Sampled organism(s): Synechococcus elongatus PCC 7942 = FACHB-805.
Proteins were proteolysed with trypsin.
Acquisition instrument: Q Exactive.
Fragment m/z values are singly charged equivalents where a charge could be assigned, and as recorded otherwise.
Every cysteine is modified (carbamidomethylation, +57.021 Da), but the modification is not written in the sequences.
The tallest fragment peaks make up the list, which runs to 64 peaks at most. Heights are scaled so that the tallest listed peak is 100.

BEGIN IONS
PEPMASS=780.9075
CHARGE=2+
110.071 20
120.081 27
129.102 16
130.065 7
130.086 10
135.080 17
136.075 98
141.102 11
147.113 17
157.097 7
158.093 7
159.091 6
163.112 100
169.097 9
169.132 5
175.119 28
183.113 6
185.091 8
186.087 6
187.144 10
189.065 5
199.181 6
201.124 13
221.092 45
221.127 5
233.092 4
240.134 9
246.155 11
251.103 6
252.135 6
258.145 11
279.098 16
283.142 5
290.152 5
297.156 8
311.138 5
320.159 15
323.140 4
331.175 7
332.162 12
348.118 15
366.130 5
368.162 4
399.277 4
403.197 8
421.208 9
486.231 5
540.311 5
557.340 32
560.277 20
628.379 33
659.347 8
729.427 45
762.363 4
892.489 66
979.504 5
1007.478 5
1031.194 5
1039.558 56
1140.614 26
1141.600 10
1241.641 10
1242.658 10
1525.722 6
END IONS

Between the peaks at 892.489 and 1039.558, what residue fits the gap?
The peaks are 147.069 apart, matching phenylalanine (F) with residue mass 147.068.

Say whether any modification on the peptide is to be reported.
No, there is none to report.

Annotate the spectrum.
175.119,y1 +R
557.340,y5
628.379,y6 +A
729.427,y7 +T
892.489,y8 +Y
1039.558,y9 +F
1140.614,y10 +T
1241.641,y11 +T
221.092,b2 +YG
320.159,b3 +V
421.208,b4 +T
158.093,y1-NH3
540.311,y5-NH3
403.197,b4-H2O
129.102,internal GV-CO
141.102,internal AP-CO
157.097,internal GV
169.097,internal AP
183.113,internal VT-H2O
201.124,internal VT
240.134,internal GVT-H2O
258.145,internal GVT
283.142,internal FY-CO
311.138,internal FY
120.081,immonium F
136.075,immonium Y

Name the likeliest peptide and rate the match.
YGVTTFYTAPTAIR
Confidence: 0.99

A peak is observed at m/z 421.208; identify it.
At m/z 421.208 the ion is b4, which denotes the first 4 residues (YGVT), charge 1+.

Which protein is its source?
Acetyl-coenzyme A synthetase (acsA, Q31NI7), residues 356 to 369.